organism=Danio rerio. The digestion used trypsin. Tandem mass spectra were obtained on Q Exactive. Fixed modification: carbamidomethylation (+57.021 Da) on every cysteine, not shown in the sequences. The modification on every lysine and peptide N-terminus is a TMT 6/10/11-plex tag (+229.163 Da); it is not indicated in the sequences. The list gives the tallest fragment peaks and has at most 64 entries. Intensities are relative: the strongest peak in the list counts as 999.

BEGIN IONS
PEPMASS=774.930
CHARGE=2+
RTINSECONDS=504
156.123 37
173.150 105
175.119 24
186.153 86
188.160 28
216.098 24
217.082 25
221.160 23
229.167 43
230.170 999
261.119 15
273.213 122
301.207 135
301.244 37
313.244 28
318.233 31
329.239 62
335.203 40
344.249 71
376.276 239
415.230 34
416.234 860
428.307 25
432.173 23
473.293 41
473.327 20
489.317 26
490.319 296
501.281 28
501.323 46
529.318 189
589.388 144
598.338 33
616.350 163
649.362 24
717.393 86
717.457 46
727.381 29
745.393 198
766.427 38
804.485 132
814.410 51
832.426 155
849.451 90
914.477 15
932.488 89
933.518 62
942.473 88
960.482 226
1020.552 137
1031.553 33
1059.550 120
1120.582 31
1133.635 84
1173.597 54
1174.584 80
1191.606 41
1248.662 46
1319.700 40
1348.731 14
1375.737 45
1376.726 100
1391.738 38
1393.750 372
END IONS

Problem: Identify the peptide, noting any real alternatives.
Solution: ADISESQVNK
Reliability: high

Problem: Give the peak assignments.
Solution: 376.276 [y1] | 490.319 [y2] | 589.388 [y3] | 804.485 [y5] | 933.518 [y6] | 1020.552 [y7] | 1133.635 [y8] | 1248.662 [y9] | 301.207 [b1] | 416.234 [b2] | 529.318 [b3] | 616.350 [b4] | 745.393 [b5] | 832.426 [b6] | 960.482 [b7] | 1059.550 [b8] | 1173.597 [b9] | 473.293 [y2-17] | 598.338 [b4-18] | 727.381 [b5-18] | 814.410 [b6-18] | 942.473 [b7-18] | 273.213 [a1] | 501.323 [a3] | 717.393 [a5] | 932.488 [a7] | 1031.553 [a8] | 766.427 [precursor-17^2+] | 216.098 [SQ internal] | 217.082 [SE internal] | 432.173 [SESQ internal] | 230.170 [cleaved tag]

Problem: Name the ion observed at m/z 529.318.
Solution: That's b3 at m/z 529.318, in other words the first 3 residues (ADI), charge 1+.

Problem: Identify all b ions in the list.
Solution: b1, b2, b3, b4, b5, b6, b7, b8 and b9.

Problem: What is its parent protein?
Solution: Myosin heavy chain 4 (myhc4, A2BGX6), residues 1912 to 1921; the same sequence is also encoded elsewhere (other genes: 1).